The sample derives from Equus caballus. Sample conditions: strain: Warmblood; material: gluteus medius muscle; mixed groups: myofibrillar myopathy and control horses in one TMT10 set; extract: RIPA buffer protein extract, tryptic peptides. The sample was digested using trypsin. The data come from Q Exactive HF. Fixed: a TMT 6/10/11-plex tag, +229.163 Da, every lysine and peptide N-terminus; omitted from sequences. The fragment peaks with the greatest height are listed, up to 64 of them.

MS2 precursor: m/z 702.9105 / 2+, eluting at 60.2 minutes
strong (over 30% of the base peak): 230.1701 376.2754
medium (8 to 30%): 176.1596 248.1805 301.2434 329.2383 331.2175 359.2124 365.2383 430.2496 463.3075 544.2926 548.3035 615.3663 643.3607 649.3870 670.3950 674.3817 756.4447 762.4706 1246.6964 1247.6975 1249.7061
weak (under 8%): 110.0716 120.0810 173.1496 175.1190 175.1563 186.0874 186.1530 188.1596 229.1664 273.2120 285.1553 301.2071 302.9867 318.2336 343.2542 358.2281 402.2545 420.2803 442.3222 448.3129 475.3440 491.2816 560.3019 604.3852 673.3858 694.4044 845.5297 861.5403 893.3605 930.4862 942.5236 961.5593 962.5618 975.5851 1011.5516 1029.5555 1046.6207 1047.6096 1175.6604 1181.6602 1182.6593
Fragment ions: 230.1701 is whole tag | 285.1553 is int. ANV | 331.2175 is a1 | 359.2124 is b1 | 376.2754 is y1 | 402.2545 is a2 | 430.2496 is b2 | 463.3075 is y2 | 544.2926 is b3 | 615.3663 is a4 | 643.3607 is b4 | 649.3870 is y3 | 694.4044 is prec-NH3^2 | 756.4447 is b5 | 762.4706 is y4 | 861.5403 is y5 | 942.5236 is b6 | 975.5851 is y6 | 1011.5516 is b7-H2O | 1029.5555 is b7 | 1046.6207 is y7
Proposed peptides: {"EANVIWSK": "near certain, 99%"}
Mods: only the fixed ones | Chemical formula: C59[13C]8H107N13[15N]2O17 | Calculated monoisotopic mass: 1403.8178 Da | Share of listed intensity explained: 54% | Bond coverage: 7 of 7 | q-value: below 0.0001 | Measured neutral mass: 1403.806 Da | Residues the ladder does not order: none